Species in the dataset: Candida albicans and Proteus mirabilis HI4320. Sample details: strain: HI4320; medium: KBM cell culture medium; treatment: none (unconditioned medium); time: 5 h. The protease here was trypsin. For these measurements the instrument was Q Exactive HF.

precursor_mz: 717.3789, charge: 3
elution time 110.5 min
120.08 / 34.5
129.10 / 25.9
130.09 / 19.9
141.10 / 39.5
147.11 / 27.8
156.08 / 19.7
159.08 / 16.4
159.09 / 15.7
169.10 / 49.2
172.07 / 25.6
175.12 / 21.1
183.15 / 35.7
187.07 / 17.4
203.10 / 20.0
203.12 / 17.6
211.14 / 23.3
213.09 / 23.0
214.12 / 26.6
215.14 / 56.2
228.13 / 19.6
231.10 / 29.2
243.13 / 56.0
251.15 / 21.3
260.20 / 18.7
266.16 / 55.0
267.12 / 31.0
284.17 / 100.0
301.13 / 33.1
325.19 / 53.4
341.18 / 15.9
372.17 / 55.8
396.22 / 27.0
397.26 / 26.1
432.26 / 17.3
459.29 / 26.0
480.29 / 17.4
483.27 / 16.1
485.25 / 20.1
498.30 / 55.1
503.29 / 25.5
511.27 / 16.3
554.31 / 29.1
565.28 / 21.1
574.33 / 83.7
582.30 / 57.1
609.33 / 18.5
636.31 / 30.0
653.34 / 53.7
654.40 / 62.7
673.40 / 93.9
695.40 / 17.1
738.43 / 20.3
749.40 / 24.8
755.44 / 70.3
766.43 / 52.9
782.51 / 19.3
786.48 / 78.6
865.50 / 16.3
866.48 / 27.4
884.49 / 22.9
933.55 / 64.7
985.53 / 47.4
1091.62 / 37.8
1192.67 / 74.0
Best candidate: APINWAIVNGETETGVTLHK - 99%
PTMs: none
Molecular formula: C96H152N26O30
Error: -0.9 ppm
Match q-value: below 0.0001
From protein: Bifunctional polymyxin resistance protein ArnA (arnA, B4ETL7)
Location: 115-134
Organism: Proteus mirabilis
Measured neutral mass: 2149.115 Da
Fragment annotation: 129.10: y1-H2O | 130.09: y1-NH3 | 141.10: a2 | 147.11: y1 | 159.09: immonium W | 169.10: b2 | 266.16: y2-H2O | 284.17: y2 | 325.19: PIN internal | 372.17: NWA internal | 396.22: b4 | 397.26: y3 | 480.29: y4-H2O | 485.25: INWA internal | 498.30: y4 | 511.27: PINW internal | 554.31: a5 | 565.28: b5-NH3 | 582.30: b5 | 636.31: b6-NH3 | 653.34: b6 | 654.40: y6 | 738.43: a7 | 749.40: y14^2 | 755.44: y7 | 766.43: b7 | 865.50: b8 | 866.48: y8-H2O | 884.49: y8 | 985.53: y9
Probably co-isolated: IETGTFLVAAAVSR [z=2] - 175.12: y1 | 243.13: b2 | 432.26: y4 | 503.29: y5 | 574.33: y6 | 673.40: y7 | 786.48: y8 | 933.55: y9 | 1091.62: y11 | 1192.67: y12